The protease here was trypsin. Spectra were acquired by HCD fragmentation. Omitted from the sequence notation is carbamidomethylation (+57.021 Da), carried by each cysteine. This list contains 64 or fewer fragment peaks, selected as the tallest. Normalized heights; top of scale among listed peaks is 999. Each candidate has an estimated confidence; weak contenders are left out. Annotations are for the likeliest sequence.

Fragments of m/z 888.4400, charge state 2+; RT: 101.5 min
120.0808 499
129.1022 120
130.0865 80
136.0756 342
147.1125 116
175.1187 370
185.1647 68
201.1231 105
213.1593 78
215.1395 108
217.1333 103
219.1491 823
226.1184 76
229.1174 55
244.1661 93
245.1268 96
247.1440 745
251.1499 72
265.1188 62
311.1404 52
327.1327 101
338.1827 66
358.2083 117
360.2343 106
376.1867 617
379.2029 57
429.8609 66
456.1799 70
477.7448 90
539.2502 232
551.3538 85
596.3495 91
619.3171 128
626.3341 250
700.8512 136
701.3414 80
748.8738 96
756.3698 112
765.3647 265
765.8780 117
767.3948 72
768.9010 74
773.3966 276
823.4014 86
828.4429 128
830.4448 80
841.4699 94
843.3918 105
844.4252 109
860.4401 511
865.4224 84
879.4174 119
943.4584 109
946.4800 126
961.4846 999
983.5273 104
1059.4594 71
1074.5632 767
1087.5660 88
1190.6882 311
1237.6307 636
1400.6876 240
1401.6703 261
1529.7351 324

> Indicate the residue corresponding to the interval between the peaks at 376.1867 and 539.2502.
The distance between the peaks is 163.0635, which fits the residue mass of tyrosine (Y), 163.0633.

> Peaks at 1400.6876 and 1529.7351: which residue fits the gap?
Observed difference: 129.0475. Matching residue: glutamate (E). Residue mass: 129.0426.

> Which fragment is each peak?
147.1125 y1 +K, 360.2343 y3 +GR, 626.3341 y5 +HE, 773.3966 y6 +F, 860.4401 y7 +S, 961.4846 y8 +T, 1074.5632 y9 +L, 1237.6307 y10 +Y, 619.3171 y10++, 1400.6876 y11 +Y, 700.8512 y11++, 1529.7351 y12 +E, 765.3647 y12++, 247.1440 b2 +FV, 376.1867 b3 +E, 539.2502 b4 +Y, 129.1022 y1-H2O, 130.0865 y1-NH3, 756.3698 y6-NH3, 219.1491 a2, 201.1231 internal-VE-CO, 215.1395 internal-LT, 229.1174 internal-VE, 327.1327 internal-YY, 120.0808 imm F, 136.0756 imm Y

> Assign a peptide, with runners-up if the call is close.
FVEYYLTSFHEGRK
Match probability: 99%

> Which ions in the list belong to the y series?
y1, y3, y5, y6, y7, y8, y9, y10, y11 and y12.